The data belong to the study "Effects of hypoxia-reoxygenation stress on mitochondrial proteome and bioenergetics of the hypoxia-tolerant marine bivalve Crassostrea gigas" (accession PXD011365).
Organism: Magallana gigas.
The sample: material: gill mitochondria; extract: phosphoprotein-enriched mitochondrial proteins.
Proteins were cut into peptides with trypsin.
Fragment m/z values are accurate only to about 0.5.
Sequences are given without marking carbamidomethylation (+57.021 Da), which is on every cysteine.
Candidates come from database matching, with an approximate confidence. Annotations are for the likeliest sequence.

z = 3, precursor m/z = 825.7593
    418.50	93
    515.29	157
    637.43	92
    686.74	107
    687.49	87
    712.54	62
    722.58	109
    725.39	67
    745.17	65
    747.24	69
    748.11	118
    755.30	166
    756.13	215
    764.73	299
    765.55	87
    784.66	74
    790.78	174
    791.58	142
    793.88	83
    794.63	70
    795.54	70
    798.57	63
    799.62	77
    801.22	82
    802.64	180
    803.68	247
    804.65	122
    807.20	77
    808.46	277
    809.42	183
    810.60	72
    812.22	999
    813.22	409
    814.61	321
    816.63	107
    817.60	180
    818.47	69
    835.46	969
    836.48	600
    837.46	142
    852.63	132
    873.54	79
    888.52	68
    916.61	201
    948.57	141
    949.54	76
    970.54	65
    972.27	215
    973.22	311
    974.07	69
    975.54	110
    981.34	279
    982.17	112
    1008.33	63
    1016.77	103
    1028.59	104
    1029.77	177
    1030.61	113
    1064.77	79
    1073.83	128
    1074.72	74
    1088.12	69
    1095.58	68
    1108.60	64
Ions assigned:
mz,ion
637.43,y_5
835.46,y_7
418.50,y_7++
948.57,y_8
981.34,y_17++
1016.77,y_18++
1073.83,y_19++
515.29,b_5
725.39,b_7
764.73,b_14++
812.22,b_15-H2O++
836.48,y_7 isotope
949.54,y_8 isotope
Top hit: DTLNAPINFAIQQTLPTGYQNR
Match probability: 0.85
Modifications: none
Formula: C109H171N31O35
Monoisotopic mass: 2474.2554 Da
Bonds covered: 7 of 21
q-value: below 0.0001
Observed mass: 2474.256 Da
Order not fixed by the main ion series: D1-L3, P6-I7, N8-T14, P16-T17, G18-R22